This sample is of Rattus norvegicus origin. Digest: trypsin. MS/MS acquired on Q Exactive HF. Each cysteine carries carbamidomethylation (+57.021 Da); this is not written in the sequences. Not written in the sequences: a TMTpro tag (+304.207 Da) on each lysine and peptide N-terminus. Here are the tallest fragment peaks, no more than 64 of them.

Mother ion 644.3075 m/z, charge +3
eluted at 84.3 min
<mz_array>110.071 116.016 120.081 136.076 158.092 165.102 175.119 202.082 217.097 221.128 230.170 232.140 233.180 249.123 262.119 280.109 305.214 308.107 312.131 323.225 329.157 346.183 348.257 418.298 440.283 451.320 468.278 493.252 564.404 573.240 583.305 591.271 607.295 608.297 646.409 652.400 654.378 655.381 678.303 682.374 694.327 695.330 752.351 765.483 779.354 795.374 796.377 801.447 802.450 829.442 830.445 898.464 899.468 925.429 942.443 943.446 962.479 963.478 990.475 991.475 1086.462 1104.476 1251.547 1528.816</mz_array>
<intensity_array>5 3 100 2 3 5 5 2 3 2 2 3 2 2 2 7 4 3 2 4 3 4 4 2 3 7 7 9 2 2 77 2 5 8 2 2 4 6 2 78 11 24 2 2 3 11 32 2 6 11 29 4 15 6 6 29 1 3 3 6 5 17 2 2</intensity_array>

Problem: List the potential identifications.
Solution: YDVFCFTSNFNGR
How sure: firm
Runners-up: -

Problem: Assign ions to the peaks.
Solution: imm(F) 120.08; imm(Y) 136.08; y1-NH3 158.09; y1 175.12; int(SN) 202.08; int(FT-CO) 221.13; y2 232.14; int(FT) 249.12; int(NF) 262.12; int(FC-CO) 280.11; cleaved tag 305.21; int(FC) 308.11; y3-NH3 329.16; y3 346.18; a1 440.28; b1 468.28; y4 493.25; b2 583.31; y5 607.30; a3 654.38; b3 682.37; y6 694.33; y7 795.37; a4 801.45; b4 829.44; y8 942.44

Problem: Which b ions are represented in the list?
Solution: b1, b2, b3 and b4.